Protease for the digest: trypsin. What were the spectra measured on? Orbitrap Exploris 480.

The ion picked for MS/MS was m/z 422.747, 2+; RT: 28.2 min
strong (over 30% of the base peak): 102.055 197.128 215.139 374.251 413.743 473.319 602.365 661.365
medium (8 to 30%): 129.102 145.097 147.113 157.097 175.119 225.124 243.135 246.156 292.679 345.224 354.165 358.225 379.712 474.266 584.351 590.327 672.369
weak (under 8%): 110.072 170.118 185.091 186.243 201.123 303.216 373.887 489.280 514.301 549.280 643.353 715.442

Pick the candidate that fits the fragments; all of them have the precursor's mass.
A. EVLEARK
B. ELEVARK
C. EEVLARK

ELEVARK, choice B. Compare the matched b and y ions: 5 for A, 8 for B and 5 for C.

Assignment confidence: confident, 99%
Peak identities: 602.365 -> y5, 215.139 -> a2, 473.319 -> y4, 413.743 -> precursor-18(2+), 374.251 -> y3, 102.055 -> a1, 292.679 -> y5-18(2+), 129.102 -> y1-18, 354.165 -> b3-18, 584.351 -> y5-18, 225.124 -> b2-18, 243.135 -> b2, 358.225 -> y6(2+), 147.113 -> y1, 303.216 -> y2, 715.442 -> y6